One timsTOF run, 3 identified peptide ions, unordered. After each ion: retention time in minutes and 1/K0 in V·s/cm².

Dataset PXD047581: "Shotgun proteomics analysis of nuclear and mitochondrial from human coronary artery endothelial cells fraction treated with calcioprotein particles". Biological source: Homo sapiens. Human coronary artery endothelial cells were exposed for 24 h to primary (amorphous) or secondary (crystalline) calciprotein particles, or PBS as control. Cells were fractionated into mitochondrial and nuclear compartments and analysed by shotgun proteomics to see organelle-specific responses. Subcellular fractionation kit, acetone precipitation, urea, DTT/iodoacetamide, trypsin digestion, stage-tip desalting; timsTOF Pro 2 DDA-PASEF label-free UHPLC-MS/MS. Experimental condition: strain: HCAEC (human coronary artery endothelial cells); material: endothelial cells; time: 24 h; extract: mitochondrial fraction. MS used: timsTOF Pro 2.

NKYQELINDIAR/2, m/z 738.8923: 28.2 min, 1/K0 1.007
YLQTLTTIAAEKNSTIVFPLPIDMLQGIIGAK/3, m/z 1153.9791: 54.0 min, 1/K0 1.172
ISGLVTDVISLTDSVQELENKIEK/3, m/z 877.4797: 52.4 min, 1/K0 1.065